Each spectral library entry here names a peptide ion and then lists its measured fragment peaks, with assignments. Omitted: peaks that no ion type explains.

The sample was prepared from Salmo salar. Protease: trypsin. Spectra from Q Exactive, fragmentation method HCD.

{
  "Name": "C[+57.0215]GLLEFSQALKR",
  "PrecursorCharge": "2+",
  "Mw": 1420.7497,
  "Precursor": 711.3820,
  "mz": [120.081, 133.043, 175.119, 215.139, 218.060, 243.134, 284.197, 303.149, 303.212, 331.144, 444.230, 546.314, 615.391, 702.429, 702.868, 849.496, 978.537, 1091.629],
  "intensity": [134, 106, 250, 71, 697, 155, 65, 207, 93, 999, 73, 79, 94, 302, 94, 449, 493, 365],
  "assignment": ["imm. F", "a1", "y1", "int LE-CO", "b2", "int LE", "int GLL", "a3", "y2", "b3", "b4", "y9 2+", "y5", "y6", "precursor-NH3 2+", "y7", "y8", "y9"]
}
How sure: confident, 99%

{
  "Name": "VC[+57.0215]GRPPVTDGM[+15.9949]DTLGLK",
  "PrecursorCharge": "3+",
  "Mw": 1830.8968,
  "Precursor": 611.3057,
  "mz": [101.108, 112.087, 129.102, 130.086, 133.043, 147.113, 232.112, 260.107, 260.197, 285.645, 294.181, 317.218, 334.172, 374.159, 430.302, 473.228, 531.349, 646.368, 667.334, 738.408, 754.904, 766.396, 786.430, 786.911, 834.924, 850.431, 866.918, 867.423, 901.462, 965.465, 1002.508, 1066.494],
  "intensity": [77, 52, 999, 217, 92, 337, 78, 191, 72, 95, 50, 266, 195, 149, 83, 89, 129, 78, 99, 67, 314, 49, 121, 173, 324, 91, 213, 310, 82, 90, 91, 89],
  "assignment": ["imm. K", "imm. R-NH3", "y1-H2O", "y1-NH3", "imm. C(cam)", "y1", "a2", "b2", "y2", "b5 2+", "int PPV", "y3", "b6 2+", "int C[+57.0215]GR", "y4", "b4", "y5", "y6", "b6", "a7", "y15-CH4SO 2+", "b7", "y8-CH4SO", "y15 2+", "y16-CH4SO 2+", "y8", "y16 2+", "y16 2+ M+1", "y9-CH4SO", "y9", "y10-CH4SO", "y10"]
}
How sure: confident, 99%

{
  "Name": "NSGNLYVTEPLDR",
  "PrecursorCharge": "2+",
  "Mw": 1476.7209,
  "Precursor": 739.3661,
  "mz": [136.076, 172.071, 174.088, 175.119, 184.072, 200.139, 202.082, 228.135, 241.094, 242.078, 259.105, 285.156, 290.144, 326.170, 345.152, 355.132, 356.119, 373.145, 469.202, 483.254, 486.230, 500.283, 629.323, 649.289, 730.373, 811.426, 829.439, 992.506, 1105.584, 1219.614],
  "intensity": [584, 169, 341, 723, 96, 80, 654, 83, 78, 98, 303, 110, 81, 112, 75, 94, 289, 394, 274, 187, 298, 894, 218, 70, 903, 94, 999, 922, 207, 98],
  "assignment": ["imm. Y", "int GN", "a2", "y1", "b2-H2O", "int NL-CO", "b2", "int NL", "b3-H2O", "b3-NH3", "b3", "int GNL", "y2", "int PLD", "a4", "b4-H2O", "b4-NH3", "b4", "b5-NH3", "y4-NH3", "b5", "y4", "y5", "b6", "y6", "y7-H2O", "y7", "y8", "y9", "y10"]
}
How sure: confident, 99%

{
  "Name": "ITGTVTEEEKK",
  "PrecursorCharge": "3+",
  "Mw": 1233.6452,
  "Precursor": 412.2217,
  "mz": [102.055, 129.102, 130.086, 147.113, 187.144, 197.128, 215.139, 242.114, 244.165, 257.198, 258.145, 260.124, 275.208, 355.198, 359.193, 360.140, 382.196, 386.239, 387.187, 404.248, 431.731, 473.251, 482.257, 489.182, 501.759, 510.764, 515.283, 533.293, 552.280, 552.780, 561.289, 644.322, 662.335, 745.369, 763.383, 862.447],
  "intensity": [83, 999, 262, 380, 491, 36, 190, 252, 31, 60, 121, 200, 308, 43, 43, 62, 89, 65, 51, 87, 97, 91, 40, 62, 83, 71, 69, 122, 43, 62, 89, 45, 196, 51, 653, 214],
  "assignment": ["imm. E", "y1-H2O", "y1-NH3", "y1", "a2", "b2-H2O", "b2", "int TGT-H2O", "a3", "y2-H2O", "y4-H2O 2+", "int TGT", "y2", "b4-H2O", "int TGTV", "int TEE", "y6 2+", "y3-H2O", "int EEK", "y3", "y7 2+", "y8-H2O 2+", "y8 2+", "int TEEE", "y9-H2O 2+", "y9 2+", "y4-H2O", "y4", "y10-H2O 2+", "y10-NH3 2+", "y10 2+", "y5-H2O", "y5", "y6-H2O", "y6", "y7"]
}
How sure: confident, 99%